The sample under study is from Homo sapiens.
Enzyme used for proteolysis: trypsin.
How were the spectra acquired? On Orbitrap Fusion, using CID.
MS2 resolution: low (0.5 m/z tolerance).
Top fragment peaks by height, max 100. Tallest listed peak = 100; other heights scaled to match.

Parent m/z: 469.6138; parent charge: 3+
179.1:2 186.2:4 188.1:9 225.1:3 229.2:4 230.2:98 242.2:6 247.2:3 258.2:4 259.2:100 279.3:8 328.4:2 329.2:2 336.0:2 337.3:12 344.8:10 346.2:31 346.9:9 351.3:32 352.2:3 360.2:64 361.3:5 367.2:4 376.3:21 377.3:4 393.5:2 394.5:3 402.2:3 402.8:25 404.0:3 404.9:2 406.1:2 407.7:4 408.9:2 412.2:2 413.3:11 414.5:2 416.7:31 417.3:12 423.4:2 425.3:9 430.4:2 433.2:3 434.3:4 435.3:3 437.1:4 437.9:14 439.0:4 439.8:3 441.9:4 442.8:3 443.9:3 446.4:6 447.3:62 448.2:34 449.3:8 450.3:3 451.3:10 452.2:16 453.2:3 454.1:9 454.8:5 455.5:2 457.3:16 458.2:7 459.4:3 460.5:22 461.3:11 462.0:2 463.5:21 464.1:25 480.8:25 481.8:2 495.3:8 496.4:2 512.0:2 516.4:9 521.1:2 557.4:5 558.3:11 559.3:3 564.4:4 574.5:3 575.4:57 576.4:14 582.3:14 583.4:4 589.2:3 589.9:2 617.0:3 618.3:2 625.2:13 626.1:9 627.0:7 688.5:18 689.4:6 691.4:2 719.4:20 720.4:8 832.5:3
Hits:
1) (tmt)-HQSHLQAK(tmt) [99%]
Modified residues: a TMT 6/10/11-plex tag on the N-terminus and a TMT 6/10/11-plex tag on K8 | Elemental formula: C56[13C]8H105N17[15N]2O16 | Theoretical neutral mass: 1405.8196 Da | Precursor mass error: -0.0 ppm | Explained intensity: 40% | Backbone bonds with an ion: 7 of 7 | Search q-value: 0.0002 | Protein's organism: Homo sapiens | Neutral mass: 1405.820 Da | Order not fixed by the main ion series: none
Matched peaks: 376.3 = y1 +K(tmt); 447.3 = y2 +A; 575.4 = y3 +Q; 688.5 = y4 +L; 413.3 = y5²⁺ +H; 367.2 = b1 +(tmt)-H; 495.3 = b2 +Q; 582.3 = b3 +S; 719.4 = b4 +H; 360.2 = b4²⁺; 832.5 = b5 +L; 416.7 = b5²⁺; 480.8 = b6²⁺ +Q; 516.4 = b7²⁺ +A; 557.4 = y3-H2O; 558.3 = y3-NH3; 564.4 = b3-H2O; 351.3 = b4-H2O²⁺; 344.8 = y4²⁺ or b7³⁺; 377.3 = y1 isotope; 496.4 = b2 isotope; 559.3 = y3-NH3 isotope; 576.4 = y3 isotope; 583.4 = b3 isotope; 689.4 = y4 isotope; 720.4 = b4 isotope